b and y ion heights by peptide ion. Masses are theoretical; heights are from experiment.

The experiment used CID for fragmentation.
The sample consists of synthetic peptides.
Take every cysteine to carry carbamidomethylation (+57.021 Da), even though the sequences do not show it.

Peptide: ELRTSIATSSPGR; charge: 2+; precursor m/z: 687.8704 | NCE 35
329.1932 3 y3
399.2350 3 b3
416.2252 2 y4
503.2572 3 y5
566.8071 3 y11²⁺
587.3148 1 b5
604.3049 5 y6
623.3491 100 y12²⁺
675.3420 7 y7
700.3988 1 b6
771.4359 2 b7
788.4261 4 y8
872.4836 2 b8
875.4581 7 y9
959.5156 3 b9
976.5058 12 y10
1046.5476 7 b10
1200.6219 3 b12

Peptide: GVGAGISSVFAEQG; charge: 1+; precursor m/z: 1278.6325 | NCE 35
455.2613 2 b6
542.2933 7 b7
551.2460 7 y5
629.3253 3 b8
650.3144 5 y6
728.3937 18 b9
737.3464 6 y7
824.3785 15 y8
875.4622 16 b10
937.4625 4 y9
946.4993 23 b11
994.4840 12 y10
1065.5211 4 y11
1075.5419 51 b12
1122.5426 59 y12
1203.6005 100 b13
1221.6110 5 y13

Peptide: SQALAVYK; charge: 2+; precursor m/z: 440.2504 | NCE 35
216.0979 37 b2
287.1350 11 b3
310.1761 5 y2
396.7343 2 y7²⁺
400.2191 3 b4
409.2445 3 y3
471.2562 2 b5
480.2816 8 y4
570.3246 2 b6
593.3657 17 y5
664.4028 100 y6
733.3879 2 b7

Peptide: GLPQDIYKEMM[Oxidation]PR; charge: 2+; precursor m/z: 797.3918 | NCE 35
272.1717 1 y2
419.2071 1 y3
511.2511 1 b5
550.2476 4 y4
599.7834 1 y9²⁺
624.3351 3 b6
661.8096 1 b11²⁺
663.8127 1 y10²⁺
679.2902 7 y5
710.3360 2 b12²⁺
712.3391 100 y11²⁺
768.8811 14 y12²⁺
787.3985 6 b7
807.3851 5 y6
915.4935 1 b8
970.4485 11 y7
1044.5360 3 b9
1083.5326 4 y8
1175.5765 1 b10
1198.5594 4 y9
1322.6119 2 b11
1419.6647 7 b12

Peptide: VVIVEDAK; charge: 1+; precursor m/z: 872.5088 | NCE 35
312.2282 28 b3
333.1768 32 y3
411.2966 31 b4
462.2195 48 y4
540.3392 17 b5
561.2878 100 y5
655.3661 58 b6
674.3719 92 y6
726.4033 42 b7
773.4404 2 y7